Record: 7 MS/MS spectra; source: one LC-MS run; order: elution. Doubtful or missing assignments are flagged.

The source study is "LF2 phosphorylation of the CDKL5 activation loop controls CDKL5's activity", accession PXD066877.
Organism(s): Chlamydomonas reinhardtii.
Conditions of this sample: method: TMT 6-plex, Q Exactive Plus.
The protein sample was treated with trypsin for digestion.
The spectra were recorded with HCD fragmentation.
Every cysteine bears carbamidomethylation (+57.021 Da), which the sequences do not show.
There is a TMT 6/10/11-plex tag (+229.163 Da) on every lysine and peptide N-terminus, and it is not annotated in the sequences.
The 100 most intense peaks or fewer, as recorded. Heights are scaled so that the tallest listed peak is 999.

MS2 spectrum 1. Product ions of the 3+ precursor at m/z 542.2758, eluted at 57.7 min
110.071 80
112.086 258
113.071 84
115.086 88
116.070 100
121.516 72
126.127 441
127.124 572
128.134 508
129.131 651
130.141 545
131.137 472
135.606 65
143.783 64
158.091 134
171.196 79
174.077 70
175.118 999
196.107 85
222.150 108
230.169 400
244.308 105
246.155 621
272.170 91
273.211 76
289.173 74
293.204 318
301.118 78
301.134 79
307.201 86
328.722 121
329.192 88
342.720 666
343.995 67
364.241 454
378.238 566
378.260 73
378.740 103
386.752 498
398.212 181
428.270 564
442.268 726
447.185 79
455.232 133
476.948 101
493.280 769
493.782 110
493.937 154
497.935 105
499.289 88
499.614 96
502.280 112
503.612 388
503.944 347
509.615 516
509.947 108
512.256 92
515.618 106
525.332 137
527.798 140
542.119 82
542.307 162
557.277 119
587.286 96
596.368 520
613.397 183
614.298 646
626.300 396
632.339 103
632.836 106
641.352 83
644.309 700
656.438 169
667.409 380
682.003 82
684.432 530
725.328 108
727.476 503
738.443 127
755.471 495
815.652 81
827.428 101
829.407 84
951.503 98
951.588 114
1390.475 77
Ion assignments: 175.118 [y1]; 442.268 [b7++]; 644.309 [y8-H3PO4]; 342.720 [b5++]; 129.131 [reporter ion]; 246.155 [y2]; 127.124 [reporter ion]; 378.238 [b6++]; 130.141 [reporter ion]; 684.432 [b5]; 596.368 [b4-NH3]; 509.615 [parent-H3PO4+++]; 128.134 [reporter ion]; 727.476 [a6]; 755.471 [b6]; 131.137 [reporter ion]; 126.127 [reporter ion]; 230.169 [intact tag]; 667.409 [b5-NH3]; 112.086 [imm(R-NH3)]; 613.397 [b4]; 656.438 [a5]; 527.798 [b10++]; 525.332 [b3-NH3]; 158.091 [y1-NH3]; 738.443 [b6-NH3]; 222.150 [b2++]; 509.947 [parent-H3PO4+++ 13C]; 378.740 [b6++ 13C]; 587.286 [y7-H3PO4]; 499.289 [b9++]; 329.192 [y3-H3PO4]; 307.201 [b4++]
Sequences that fit:
* RGVAAAQGGGGST[+79.9663]AR, probability 0.95
* RGVAAAQGGGGS[+79.9663]TAR, probability 0.05
Too few site-determining ions to place the modification firmly.

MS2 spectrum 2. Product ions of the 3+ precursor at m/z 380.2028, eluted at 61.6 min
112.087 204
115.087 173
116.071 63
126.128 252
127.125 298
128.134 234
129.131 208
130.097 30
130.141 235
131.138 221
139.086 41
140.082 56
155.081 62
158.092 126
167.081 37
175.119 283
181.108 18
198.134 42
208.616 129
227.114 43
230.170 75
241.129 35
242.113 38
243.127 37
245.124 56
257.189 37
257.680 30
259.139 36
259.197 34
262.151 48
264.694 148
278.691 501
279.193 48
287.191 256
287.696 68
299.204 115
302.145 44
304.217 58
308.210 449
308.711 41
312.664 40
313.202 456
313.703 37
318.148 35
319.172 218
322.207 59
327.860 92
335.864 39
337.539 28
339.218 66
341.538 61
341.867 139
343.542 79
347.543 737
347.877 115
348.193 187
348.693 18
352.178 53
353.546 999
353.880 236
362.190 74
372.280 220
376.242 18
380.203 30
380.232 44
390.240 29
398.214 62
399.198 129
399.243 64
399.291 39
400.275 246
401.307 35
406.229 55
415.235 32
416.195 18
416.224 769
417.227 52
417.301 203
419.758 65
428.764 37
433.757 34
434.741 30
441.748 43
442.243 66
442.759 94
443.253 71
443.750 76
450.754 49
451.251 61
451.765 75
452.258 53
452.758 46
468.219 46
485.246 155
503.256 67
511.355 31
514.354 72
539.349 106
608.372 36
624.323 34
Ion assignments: 416.224 [y4]; 347.543 [parent-H3PO4+++]; 278.691 [b3++]; 313.202 [b4-H3PO4++]; 127.125 [reporter ion]; 175.119 [y1]; 287.191 [b1]; 126.128 [reporter ion]; 400.275 [b2]; 130.141 [reporter ion]; 128.134 [reporter ion]; 131.138 [reporter ion]; 372.280 [a2]; 319.172 [y3]; 129.131 [reporter ion]; 112.087 [imm(R-NH3)]; 485.246 [y5-H3PO4]; 208.616 [y4++]; 399.198 [y4-NH3]; 158.092 [y1-NH3]; 347.877 [parent-H3PO4+++ 13C]; 539.349 [b3-NH3]; 230.170 [intact tag]; 362.190 [b4++]; 155.081 [PG internal]; 398.214 [y4-H2O]; 245.124 [y2-NH3]; 417.227 [y4 13C]; 262.151 [y2]; 279.193 [b3++ 13C]; 302.145 [y3-NH3]; 242.113 [PGS internal]; 313.703 [b4-H3PO4++ 13C]; 243.127 [y5-H3PO4++]; 259.197 [a1]; 433.757 [b7-H3PO4++]; 380.203 [parent+++]; 390.240 [b6-H3PO4++]
Sequences that fit:
* GLRS[+79.9663]PGSR, probability 0.99

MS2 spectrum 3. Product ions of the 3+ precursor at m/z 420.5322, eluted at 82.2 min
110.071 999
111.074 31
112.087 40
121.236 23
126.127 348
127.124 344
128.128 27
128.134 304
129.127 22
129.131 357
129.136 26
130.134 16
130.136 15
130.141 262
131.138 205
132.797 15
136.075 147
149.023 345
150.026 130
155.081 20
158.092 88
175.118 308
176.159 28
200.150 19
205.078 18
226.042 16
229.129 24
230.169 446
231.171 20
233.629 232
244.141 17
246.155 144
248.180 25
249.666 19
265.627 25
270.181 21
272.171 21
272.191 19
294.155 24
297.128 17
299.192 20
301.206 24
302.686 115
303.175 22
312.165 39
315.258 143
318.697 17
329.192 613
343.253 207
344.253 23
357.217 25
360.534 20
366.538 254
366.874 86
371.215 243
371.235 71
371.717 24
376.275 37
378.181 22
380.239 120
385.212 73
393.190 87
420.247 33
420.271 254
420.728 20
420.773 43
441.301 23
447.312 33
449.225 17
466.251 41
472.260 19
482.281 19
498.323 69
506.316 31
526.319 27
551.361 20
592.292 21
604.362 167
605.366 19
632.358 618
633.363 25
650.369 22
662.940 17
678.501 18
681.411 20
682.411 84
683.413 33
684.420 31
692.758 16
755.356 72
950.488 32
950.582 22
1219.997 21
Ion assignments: 110.071 [imm(H)]; 632.358 [b4-H3PO4]; 329.192 [y3-CH4SO]; 230.169 [intact tag]; 129.131 [reporter ion]; 126.127 [reporter ion]; 127.124 [reporter ion]; 175.118 [y1]; 128.134 [reporter ion]; 130.141 [reporter ion]; 233.629 [y4-CH4SO++]; 343.253 [b1]; 131.138 [reporter ion]; 136.075 [imm(Y)]; 246.155 [y2]; 315.258 [a1]; 158.092 [y1-NH3]; 393.190 [y3]; 385.212 [b5-H3PO4++]; 466.251 [y4-CH4SO]; 112.087 [imm(R-NH3)]; 111.074 [imm(H) 13C]; 506.316 [b2]; 128.128 [reporter ion]; 129.136 [reporter ion]; 633.363 [b4-H3PO4 13C]; 265.627 [y4++]; 229.129 [y2-NH3]; 344.253 [b1 13C]; 129.127 [reporter ion]; 231.171 [intact tag 13C]; 130.134 [reporter ion]; 130.136 [reporter ion]
Sequences that fit:
* IYS[+79.9663]GHM[+15.9949]AR, probability 0.99

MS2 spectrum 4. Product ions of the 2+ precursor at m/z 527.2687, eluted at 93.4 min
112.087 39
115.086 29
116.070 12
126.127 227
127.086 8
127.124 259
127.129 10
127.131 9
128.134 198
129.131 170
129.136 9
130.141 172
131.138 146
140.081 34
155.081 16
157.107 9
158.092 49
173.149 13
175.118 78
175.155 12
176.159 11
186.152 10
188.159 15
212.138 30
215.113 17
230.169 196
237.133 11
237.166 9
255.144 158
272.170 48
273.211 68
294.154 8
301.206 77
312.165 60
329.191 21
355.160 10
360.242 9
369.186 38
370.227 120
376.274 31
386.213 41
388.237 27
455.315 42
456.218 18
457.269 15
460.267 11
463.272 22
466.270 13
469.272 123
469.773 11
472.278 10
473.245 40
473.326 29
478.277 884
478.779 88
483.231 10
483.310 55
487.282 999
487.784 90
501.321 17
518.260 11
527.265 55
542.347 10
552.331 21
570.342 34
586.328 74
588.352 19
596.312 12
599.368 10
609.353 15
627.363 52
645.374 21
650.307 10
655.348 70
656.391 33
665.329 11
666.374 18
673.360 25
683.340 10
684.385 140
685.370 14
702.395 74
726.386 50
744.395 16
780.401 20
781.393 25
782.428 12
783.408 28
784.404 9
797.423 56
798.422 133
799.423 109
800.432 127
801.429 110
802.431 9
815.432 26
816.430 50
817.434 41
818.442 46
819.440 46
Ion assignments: 478.277 [parent-H3PO4++]; 127.124 [reporter ion]; 126.127 [reporter ion]; 128.134 [reporter ion]; 230.169 [intact tag]; 130.141 [reporter ion]; 129.131 [reporter ion]; 255.144 [y2-NH3]; 131.138 [reporter ion]; 684.385 [b6-H3PO4]; 370.227 [b2-H3PO4]; 478.779 [parent-H3PO4++ 13C]; 175.118 [y1]; 301.206 [b1]; 586.328 [y6]; 655.348 [y7-H3PO4]; 273.211 [a1]; 312.165 [y3-NH3]; 483.310 [b3-H3PO4]; 527.265 [parent++]; 627.363 [b5-H3PO4]; 158.092 [y1-NH3]; 272.170 [y2]; 386.213 [y4]; 473.245 [y5]; 112.087 [imm(R-NH3)]; 369.186 [y4-NH3]; 570.342 [b4-H3PO4]; 329.191 [y3]; 456.218 [y5-NH3]; 155.081 [GP internal]; 518.260 [parent-H2O++]; 127.129 [reporter ion]; 650.307 [b4-H2O]; 157.107 [y1-H2O]; 127.131 [reporter ion]; 129.136 [reporter ion]; 127.086 [GP-CO internal]
Sequences that fit:
* AS[+79.9663]ISGGPR, probability 0.99

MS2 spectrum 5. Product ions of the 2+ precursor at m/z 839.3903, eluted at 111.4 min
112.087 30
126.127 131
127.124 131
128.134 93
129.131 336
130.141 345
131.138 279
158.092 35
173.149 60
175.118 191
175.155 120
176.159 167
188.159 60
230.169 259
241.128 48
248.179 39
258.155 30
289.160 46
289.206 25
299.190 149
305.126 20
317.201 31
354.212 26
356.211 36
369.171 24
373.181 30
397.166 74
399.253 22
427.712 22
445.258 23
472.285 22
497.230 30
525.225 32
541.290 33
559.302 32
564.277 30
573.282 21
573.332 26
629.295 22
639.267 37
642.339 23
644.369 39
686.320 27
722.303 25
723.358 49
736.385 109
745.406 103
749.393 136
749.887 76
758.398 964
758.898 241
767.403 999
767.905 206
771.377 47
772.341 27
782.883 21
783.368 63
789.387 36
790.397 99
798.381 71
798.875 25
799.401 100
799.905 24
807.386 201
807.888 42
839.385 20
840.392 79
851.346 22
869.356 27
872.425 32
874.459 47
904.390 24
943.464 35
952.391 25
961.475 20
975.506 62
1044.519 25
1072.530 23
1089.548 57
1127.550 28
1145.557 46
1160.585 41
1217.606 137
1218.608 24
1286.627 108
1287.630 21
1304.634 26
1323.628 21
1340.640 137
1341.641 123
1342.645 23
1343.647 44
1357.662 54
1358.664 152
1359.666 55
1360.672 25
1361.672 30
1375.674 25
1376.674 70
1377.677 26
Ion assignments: 130.141 [reporter ion]; 129.131 [reporter ion]; 131.138 [reporter ion]; 230.169 [intact tag]; 807.386 [parent-CH4SO++]; 175.118 [y1]; 1217.606 [y12-CH4SO]; 126.127 [reporter ion]; 127.124 [reporter ion]; 790.397 [parent-H3PO4++]; 128.134 [reporter ion]; 397.166 [b1]; 975.506 [y9-CH4SO]; 1089.548 [y10-CH4SO]; 874.459 [y8-CH4SO]; 771.377 [b6-H3PO4]; 1145.557 [b10-H3PO4]; 807.888 [parent-CH4SO++ 13C]; 1160.585 [y11-CH4SO]; 644.369 [y6-CH4SO]; 639.267 [b4]; 356.211 [b2-H3PO4]; 158.092 [y1-NH3]; 943.464 [b8-H3PO4]; 541.290 [b4-H3PO4]; 872.425 [b7-H3PO4]; 525.225 [b3]; 258.155 [y2-CH4SO]; 112.087 [imm(R-NH3)]; 497.230 [a3]; 869.356 [b6]; 573.332 [y5-CH4SO]; 1044.519 [b9-H3PO4]; 722.303 [b5-H2O]; 952.391 [b7-H2O]; 369.171 [a1]; 1218.608 [y12-CH4SO 13C]; 642.339 [b5-H3PO4]; 851.346 [b6-H2O]; 472.285 [y4-CH4SO]; 839.385 [parent++]; 305.126 [y2-NH3]
Sequences that fit:
* S[+79.9663]GANTETATTLM[+15.9949]R, probability 0.80
* SGANT[+79.9663]ETATTLM[+15.9949]R, probability 0.05
Too few site-determining ions to place the modification firmly.

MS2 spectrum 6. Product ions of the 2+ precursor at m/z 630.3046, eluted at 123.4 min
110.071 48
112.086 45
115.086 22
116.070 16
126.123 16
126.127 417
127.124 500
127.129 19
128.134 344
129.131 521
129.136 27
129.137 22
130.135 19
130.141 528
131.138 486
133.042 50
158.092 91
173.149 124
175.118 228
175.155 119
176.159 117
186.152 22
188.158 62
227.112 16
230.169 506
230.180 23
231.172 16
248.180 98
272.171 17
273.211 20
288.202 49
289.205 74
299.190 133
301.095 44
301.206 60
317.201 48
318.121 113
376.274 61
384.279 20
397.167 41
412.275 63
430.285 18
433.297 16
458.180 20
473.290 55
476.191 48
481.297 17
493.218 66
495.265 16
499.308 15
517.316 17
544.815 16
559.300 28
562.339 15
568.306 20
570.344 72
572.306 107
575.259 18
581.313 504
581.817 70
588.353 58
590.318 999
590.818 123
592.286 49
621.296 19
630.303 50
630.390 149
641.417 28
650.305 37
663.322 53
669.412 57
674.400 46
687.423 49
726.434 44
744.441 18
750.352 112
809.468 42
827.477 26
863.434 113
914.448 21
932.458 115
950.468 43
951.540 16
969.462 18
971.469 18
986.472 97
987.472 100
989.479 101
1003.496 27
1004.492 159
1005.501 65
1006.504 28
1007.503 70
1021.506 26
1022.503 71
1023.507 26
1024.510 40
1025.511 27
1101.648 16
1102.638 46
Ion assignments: 130.141 [reporter ion]; 129.131 [reporter ion]; 230.169 [intact tag]; 581.313 [parent-H3PO4++]; 127.124 [reporter ion]; 131.138 [reporter ion]; 126.127 [reporter ion]; 128.134 [reporter ion]; 175.118 [y1]; 318.121 [y2-NH3]; 863.434 [y8]; 750.352 [y7]; 158.092 [y1-NH3]; 570.344 [b4-H3PO4]; 581.817 [parent-H3PO4++ 13C]; 493.218 [y4]; 412.275 [b2-H3PO4]; 669.412 [b5-H3PO4]; 663.322 [y6]; 133.042 [imm(C(cam))]; 630.303 [parent++]; 592.286 [y5]; 476.191 [y4-NH3]; 112.086 [imm(R-NH3)]; 726.434 [b6-H3PO4]; 397.167 [b1]; 650.305 [b4-H2O]; 129.136 [reporter ion]; 827.477 [b7-H3PO4]; 129.137 [reporter ion]; 127.129 [reporter ion]; 130.135 [reporter ion]; 621.296 [parent-H2O++]; 575.259 [y5-NH3]; 231.172 [intact tag 13C]; 126.123 [reporter ion]; 499.308 [b3-H3PO4]
Sequences that fit:
* S[+79.9663]LSAVGTCR, probability 0.99

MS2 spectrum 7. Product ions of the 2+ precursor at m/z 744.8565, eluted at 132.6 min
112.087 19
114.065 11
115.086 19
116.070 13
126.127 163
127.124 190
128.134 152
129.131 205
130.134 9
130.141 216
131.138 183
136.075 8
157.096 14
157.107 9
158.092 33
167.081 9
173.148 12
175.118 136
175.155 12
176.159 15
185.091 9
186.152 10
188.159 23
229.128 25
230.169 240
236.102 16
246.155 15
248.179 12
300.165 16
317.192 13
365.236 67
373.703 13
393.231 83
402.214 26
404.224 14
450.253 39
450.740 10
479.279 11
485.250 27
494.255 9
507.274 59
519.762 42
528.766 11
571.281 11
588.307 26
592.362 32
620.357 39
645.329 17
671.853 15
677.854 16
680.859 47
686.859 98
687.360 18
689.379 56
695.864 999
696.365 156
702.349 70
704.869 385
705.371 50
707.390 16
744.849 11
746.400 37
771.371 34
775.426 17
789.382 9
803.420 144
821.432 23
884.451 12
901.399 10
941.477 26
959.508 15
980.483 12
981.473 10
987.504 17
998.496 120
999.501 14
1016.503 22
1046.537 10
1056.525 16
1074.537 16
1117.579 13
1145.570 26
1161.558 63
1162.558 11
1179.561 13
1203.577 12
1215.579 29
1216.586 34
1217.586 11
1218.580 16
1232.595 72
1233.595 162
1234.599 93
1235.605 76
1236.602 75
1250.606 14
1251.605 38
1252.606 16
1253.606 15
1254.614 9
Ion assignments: 695.864 [parent-H3PO4++]; 230.169 [intact tag]; 130.141 [reporter ion]; 129.131 [reporter ion]; 127.124 [reporter ion]; 131.138 [reporter ion]; 126.127 [reporter ion]; 696.365 [parent-H3PO4++ 13C]; 128.134 [reporter ion]; 803.420 [b7-H3PO4]; 175.118 [y1]; 998.496 [y12-H3PO4]; 393.231 [b1]; 702.349 [y8]; 365.236 [a1]; 507.274 [b3]; 689.379 [b5-H3PO4]; 450.253 [b2]; 620.357 [b4]; 771.371 [y9-H3PO4]; 158.092 [y1-NH3]; 592.362 [a4]; 941.477 [y11-H3PO4]; 588.307 [y6]; 1145.570 [b11-H3PO4]; 229.128 [y2-NH3]; 112.087 [imm(R-NH3)]; 645.329 [y7]; 987.504 [b9-H3PO4]; 300.165 [y3-NH3]; 1074.537 [b10-H3PO4]; 246.155 [y2]; 404.224 [y4]; 999.501 [y12-H3PO4 13C]; 157.096 [PS-CO internal]; 317.192 [y3]; 884.451 [y10-H3PO4]; 479.279 [a3]; 744.849 [parent++]; 571.281 [y6-NH3]; 901.399 [b7]; 167.081 [PS-H2O internal]; 130.134 [reporter ion]; 157.107 [y1-H2O]; 185.091 [PS internal]; 136.075 [imm(Y)]
Sequences that fit:
* YGGLS[+79.9663]GGPSSAAR, probability 0.99